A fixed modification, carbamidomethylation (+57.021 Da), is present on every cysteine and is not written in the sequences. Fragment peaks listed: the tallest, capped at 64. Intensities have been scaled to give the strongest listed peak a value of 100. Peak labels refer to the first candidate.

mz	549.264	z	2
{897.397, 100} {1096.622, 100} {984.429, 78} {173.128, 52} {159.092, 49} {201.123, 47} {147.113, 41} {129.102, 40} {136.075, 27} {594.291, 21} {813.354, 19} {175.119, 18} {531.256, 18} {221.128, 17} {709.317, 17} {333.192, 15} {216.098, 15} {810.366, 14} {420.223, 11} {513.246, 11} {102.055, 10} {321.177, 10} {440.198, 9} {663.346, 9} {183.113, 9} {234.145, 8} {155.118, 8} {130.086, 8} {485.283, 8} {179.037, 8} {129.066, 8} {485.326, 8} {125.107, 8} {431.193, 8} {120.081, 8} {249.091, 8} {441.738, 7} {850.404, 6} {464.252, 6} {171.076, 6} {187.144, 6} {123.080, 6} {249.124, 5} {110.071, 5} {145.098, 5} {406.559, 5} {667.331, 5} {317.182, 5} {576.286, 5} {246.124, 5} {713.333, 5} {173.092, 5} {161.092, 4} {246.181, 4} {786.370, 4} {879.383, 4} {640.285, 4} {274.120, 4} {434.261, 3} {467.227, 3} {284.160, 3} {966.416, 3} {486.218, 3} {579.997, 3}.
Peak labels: 129.102 = y1-H2O+, 130.086 = y1-NH3+, 147.113 = y1+, 173.128 = a2+, 183.113 = b2-H2O+, 201.123 = b2+, 234.145 = y2+, 274.120 = internal-CL, 321.177 = y3+, 434.261 = y4+, 440.198 = y8-H2O++, 486.218 = b5-H2O+, 576.286 = y5-H2O+, 594.291 = y5+, 709.317 = y6+, 810.366 = y7+, 879.383 = y8-H2O+, 897.397 = y8+, 966.416 = y9-H2O+, 984.429 = y9+
Leading candidate: LSSTDCLSSK
Reliability: 0.90
Modified residues: only the fixed ones | Monoisotopic mass: 1096.5070 Da | Share of listed intensity explained: 49% | Cleavages seen: 9 of 9 | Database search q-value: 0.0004

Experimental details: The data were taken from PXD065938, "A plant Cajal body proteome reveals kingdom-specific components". The sample derives from Nicotiana benthamiana. Sample conditions: material: leaf nuclear fractions and isolated Cajal bodies; extract: fluorescence-activated sorted nuclei and particles, crosslink reversed; method: label-free, Orbitrap Exploris 480, top20 HCD; pooled peak list. Protein cleavage by trypsin. Fragment m/z values are singly charged equivalents where a charge could be assigned, and as recorded otherwise.